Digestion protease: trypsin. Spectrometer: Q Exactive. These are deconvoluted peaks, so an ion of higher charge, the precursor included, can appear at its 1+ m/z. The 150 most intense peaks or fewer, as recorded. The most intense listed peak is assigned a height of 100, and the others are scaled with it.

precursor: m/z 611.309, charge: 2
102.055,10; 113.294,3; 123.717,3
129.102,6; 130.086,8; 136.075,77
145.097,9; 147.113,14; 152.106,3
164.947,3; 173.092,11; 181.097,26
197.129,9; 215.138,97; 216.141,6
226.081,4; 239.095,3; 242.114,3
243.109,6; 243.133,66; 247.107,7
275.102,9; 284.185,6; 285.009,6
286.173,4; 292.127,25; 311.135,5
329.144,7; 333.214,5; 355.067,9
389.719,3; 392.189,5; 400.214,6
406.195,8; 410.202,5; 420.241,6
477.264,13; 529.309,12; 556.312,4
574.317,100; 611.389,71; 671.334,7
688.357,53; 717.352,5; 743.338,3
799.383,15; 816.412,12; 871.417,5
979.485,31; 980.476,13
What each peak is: y1 +K (147.113), y3 +SV (333.214), y4 +S (420.241), y5 +G (477.264), y6 +P (574.317), y7 +N (688.357), y8 +Q (816.412), y9 +Y (979.485), b2 +LE (243.133), b3 +Y (406.195), y1-H2O (129.102), y1-NH3 (130.086), y6-H2O (556.312), y7-NH3 (671.334), y8-NH3 (799.383), a2 (215.138), int PGS (242.114), int QN (243.109), int YQ (292.127), int PGSS (329.144), Imm-E (102.055), Imm-Y (136.075), a2 13C (216.141)
Suggested sequence: LEYQNPGSSVK
P(correct): 99%
Monoisotopic mass: 1220.6037 Da
Share of listed intensity explained: 70%
Backbone bonds with an ion: 8 of 10
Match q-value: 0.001
Stretches of unproven order: L1-E2, S9-V10